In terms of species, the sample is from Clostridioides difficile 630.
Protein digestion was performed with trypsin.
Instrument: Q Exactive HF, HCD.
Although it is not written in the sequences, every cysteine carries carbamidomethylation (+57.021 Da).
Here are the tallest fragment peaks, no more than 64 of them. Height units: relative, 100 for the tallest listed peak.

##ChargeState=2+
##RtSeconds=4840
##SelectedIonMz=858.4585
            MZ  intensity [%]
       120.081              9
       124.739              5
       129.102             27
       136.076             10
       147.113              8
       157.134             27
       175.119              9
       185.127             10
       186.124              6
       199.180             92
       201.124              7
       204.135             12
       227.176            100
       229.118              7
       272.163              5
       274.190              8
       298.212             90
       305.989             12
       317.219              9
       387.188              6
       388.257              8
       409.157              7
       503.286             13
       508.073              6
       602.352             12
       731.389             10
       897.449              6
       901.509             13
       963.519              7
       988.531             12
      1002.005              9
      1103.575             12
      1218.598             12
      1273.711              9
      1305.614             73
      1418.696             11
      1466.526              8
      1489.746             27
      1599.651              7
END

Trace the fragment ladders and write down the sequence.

Precursor m/z 858.4585 at 2+ works out to 1714.902 Da neutral mass.

Beginning at water plus a proton (19.018), read the y ions from the C-terminus:
y1 147.113: +128.095 = K
y2 204.135: +57.022 = G
y3 317.219: +113.084 = L/I
y4 388.257: +71.038 = A
y5 503.286: +115.029 = D
y6 602.352: +99.066 = V
y7 731.389: +129.037 = E
y9 901.509: +170.120 = perhaps A + V, or G + L/I (order unknown)
y10 988.531: +87.022 = S
y11 1103.575: +115.044 = D
y12 1218.598: +115.023 = D
y13 1305.614: +87.016 = S
y14 1418.696: +113.082 = L/I
y15 1489.746: +71.050 = A
Difference between MH+ and the last y ion: 226.16 = a mass that would fit L/I + L/I

b ladder, read from the N-terminal end, beginning with a proton (1.007):
b2 227.176: +226.169 = a mass that would fit L/I + L/I
b3 298.212: +71.036 = A

Sequence with mass gaps: [226.169]ALSDDS[170.120]EVDALGK. Each L may be isoleucine.

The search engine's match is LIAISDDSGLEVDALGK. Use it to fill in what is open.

226.169 = LI (calculated 226.168)
170.120 = GL (calculated 170.106)
Whole peptide: calculated 1714.899 Da, measured 1714.902.

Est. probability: 0.99
Ions assigned: y1-H2O = 129.10, y1 = 147.11, int(IA-CO) = 157.13, int(IA) = 185.13, y2-H2O = 186.12, a2 = 199.18, int(IS) = 201.12, y2 = 204.14, b2 = 227.18, int(EV) = 229.12, int(AIS) = 272.16, b3 = 298.21, y3 = 317.22, int(AISD) = 387.19, y4 = 388.26, y5 = 503.29, y6 = 602.35, y7 = 731.39, y9 = 901.51, y10 = 988.53, y11 = 1103.58, y12 = 1218.60, y13 = 1305.61, y14 = 1418.70, y15 = 1489.75